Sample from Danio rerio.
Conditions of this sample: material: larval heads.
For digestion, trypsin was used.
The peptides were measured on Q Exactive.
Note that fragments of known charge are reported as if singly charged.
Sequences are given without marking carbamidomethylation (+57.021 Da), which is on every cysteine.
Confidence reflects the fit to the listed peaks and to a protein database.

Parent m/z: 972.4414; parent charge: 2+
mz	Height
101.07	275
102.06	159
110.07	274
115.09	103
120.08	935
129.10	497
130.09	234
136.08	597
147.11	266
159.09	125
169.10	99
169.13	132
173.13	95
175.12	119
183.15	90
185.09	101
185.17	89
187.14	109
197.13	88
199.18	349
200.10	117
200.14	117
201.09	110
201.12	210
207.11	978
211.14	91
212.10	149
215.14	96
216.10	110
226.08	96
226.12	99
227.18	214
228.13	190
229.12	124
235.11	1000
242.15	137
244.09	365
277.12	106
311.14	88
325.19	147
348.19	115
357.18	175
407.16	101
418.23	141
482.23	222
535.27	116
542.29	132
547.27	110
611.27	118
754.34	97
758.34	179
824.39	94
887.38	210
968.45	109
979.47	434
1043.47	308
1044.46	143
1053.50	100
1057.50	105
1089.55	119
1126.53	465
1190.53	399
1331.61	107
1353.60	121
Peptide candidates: {"SFIDQYFGVEFETSM[+15.9949]K": 0.99}
Modifications: oxidation on M15
Molecular formula: C89H126N18O29S
Mass error: +1.2 ppm
Share of listed intensity explained: 68%
Protein: Ubiquitin carboxyl-terminal hydrolase (usp14, Q803B3)
Taxon: Danio rerio
Precursor neutral mass: 1942.868 Da
Residues whose order the peaks leave open: S1-F2, D4-Q5, G8-V9, T13-M15
Explained peaks:
mz,ion
147.11,y1
482.23,y4
611.27,y5
758.34,y6
887.38,y7
1043.47,y9
1190.53,y10
1353.60,y11
235.11,b2
348.19,b3
754.34,b6
1057.50,b9
129.10,y1-18
130.09,y1-17
277.12,y2-17
418.23,y4-64
547.27,y5-64
979.47,y9-64
1126.53,y10-64
207.11,a2
201.12,ID-28 internal
216.10,DQ-28 internal
229.12,ID internal
244.09,DQ internal
311.14,YF internal
357.18,IDQ internal
407.16,DQY internal
101.07,immonium Q
102.06,immonium E
120.08,immonium F
136.08,immonium Y